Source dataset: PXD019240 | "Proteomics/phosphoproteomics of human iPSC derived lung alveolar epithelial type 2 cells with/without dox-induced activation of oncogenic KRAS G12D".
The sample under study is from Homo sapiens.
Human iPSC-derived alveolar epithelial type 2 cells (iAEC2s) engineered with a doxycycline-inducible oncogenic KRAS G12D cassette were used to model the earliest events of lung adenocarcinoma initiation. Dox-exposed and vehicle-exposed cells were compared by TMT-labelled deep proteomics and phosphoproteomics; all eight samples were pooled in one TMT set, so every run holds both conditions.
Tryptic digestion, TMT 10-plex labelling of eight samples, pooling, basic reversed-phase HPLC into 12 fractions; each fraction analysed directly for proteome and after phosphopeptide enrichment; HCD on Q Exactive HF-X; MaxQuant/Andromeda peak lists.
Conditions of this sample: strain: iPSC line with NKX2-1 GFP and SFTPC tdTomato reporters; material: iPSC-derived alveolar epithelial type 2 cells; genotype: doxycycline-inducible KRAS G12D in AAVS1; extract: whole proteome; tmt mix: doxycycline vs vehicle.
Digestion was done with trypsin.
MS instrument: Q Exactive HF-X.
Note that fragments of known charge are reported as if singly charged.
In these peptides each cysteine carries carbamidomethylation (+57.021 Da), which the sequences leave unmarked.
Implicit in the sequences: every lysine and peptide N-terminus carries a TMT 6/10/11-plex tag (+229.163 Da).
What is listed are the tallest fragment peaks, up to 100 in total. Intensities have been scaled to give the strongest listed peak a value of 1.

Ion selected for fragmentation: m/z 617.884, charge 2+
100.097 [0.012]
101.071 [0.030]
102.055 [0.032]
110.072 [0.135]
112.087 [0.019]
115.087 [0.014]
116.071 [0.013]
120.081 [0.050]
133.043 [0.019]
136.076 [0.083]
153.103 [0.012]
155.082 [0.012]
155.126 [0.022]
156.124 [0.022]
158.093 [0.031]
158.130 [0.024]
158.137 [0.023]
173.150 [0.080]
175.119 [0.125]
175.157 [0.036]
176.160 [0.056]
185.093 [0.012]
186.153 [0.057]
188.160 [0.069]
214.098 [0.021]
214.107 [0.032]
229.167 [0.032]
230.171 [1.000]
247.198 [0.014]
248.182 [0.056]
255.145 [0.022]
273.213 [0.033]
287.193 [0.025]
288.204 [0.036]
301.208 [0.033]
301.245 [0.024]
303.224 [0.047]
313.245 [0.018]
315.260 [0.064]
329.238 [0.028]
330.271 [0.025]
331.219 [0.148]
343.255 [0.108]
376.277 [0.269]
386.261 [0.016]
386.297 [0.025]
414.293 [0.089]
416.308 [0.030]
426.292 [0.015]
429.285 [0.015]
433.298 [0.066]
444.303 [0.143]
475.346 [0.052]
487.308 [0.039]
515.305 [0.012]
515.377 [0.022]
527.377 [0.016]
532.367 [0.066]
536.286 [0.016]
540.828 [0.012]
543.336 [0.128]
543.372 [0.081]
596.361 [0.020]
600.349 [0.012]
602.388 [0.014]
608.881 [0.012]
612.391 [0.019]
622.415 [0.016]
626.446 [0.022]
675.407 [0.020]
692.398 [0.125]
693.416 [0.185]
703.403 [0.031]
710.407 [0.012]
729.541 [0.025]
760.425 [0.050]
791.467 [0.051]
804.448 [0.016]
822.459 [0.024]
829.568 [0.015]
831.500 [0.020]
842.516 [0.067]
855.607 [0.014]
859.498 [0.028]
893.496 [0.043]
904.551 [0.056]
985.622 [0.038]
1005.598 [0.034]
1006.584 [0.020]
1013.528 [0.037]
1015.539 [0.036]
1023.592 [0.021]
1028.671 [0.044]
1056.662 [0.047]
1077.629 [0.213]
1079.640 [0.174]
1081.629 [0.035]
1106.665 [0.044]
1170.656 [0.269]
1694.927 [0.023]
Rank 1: TLVCGVK (prob. 99%)
Theoretical neutral mass: 1233.7521 Da; Matched intensity: 39%; Protein match: Transformation/transcription domain-associated protein (TRRAP, Q9Y4A5); Location: 552-558; Precursor neutral mass: 1233.753 Da
Assignments:
| m/z | ion |
|---|---|
| 230.171 | tag ion |
| 376.277 | y1 |
| 331.219 | b1 |
| 444.303 | b2 |
| 692.398 | y4 |
| 543.372 | b3 |
| 532.367 | y3 |
| 904.551 | y6 |
| 475.346 | y2 |
| 791.467 | y5 |
| 760.425 | b5 |
| 303.224 | a1 |
| 703.403 | b4 |
| 416.308 | a2 |
| 859.498 | b6 |
| 515.377 | a3 |
| 675.407 | a4 |
| 831.500 | a6 |
| 133.043 | imm(C(cam)) |
| 426.292 | b2-H2O |
| 608.881 | precursor-H2O++ |